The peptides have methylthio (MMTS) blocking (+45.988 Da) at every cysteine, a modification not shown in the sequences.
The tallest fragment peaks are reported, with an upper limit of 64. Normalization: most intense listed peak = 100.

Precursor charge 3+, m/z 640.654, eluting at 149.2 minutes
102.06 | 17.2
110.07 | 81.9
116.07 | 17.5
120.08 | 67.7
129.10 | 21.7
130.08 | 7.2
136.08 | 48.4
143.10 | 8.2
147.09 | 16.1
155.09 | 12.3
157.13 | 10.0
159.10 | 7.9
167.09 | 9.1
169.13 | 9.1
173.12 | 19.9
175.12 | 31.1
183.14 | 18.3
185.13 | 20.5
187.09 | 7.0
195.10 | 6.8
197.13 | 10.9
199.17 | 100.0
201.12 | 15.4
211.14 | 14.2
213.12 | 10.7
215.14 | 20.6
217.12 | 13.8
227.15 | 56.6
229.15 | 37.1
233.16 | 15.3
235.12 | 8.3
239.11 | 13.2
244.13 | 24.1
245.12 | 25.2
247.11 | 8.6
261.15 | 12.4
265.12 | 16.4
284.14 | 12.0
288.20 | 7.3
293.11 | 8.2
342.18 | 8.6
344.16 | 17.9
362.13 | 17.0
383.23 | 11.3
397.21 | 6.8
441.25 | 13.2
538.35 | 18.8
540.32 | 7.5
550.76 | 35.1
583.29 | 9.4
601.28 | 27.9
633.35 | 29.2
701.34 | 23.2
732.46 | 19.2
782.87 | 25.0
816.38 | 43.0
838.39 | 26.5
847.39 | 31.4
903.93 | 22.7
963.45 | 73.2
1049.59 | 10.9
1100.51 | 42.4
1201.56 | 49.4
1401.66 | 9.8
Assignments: {"y1": 175.12, "y2": 288.20, "y4": 538.35, "y6": 816.38, "y7": 963.45, "y8": 1100.51, "y8(2+)": 550.76, "y9": 1201.56, "y9(2+)": 601.28, "y11(2+)": 701.34, "y12(2+)": 782.87, "y13(2+)": 847.39, "y14(2+)": 903.93, "y13-18(2+)": 838.39, "SI internal": 201.12, "TH internal": 239.11, "EY-28 internal": 265.12, "EY internal": 293.11, "imm. E": 102.06, "imm. H": 110.07, "imm. F": 120.08, "imm. Y": 136.08}
Top hit: ILEYSITHFCEHILR
Conf.: confident, 99%
Other possibilities: none in contention
Elemental formula: C87H134N22O23S2
Bonds covered: 11 of 14
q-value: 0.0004
Observed mass: 1918.940 Da
Order taken from the database: S5-I6, C10-E11, H12-I13

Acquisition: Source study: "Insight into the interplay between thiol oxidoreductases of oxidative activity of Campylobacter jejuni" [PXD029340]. Organism of origin: Campylobacter jejuni subsp. jejuni 81116. Periplasmic extracts (TSE osmotic shock), TCA precipitation, TCEP reduction, MMTS blocking, trypsin digestion, Oasis SPE; nanoAcquity UPLC BEH C18 (160 min ACN gradient) coupled to Q Exactive; pooled samples also measured in three m/z ranges. Conditions of this sample: strain: 81116; genome: CP000814; material: cells; extract: periplasmic proteins (osmotic shock, TCA precipitation); medium: BHI with 5% fetal bovine serum; time: 16-18 h; setting: microaerobic, 37 °C. Protein cleavage by trypsin. MS instrument: Q Exactive.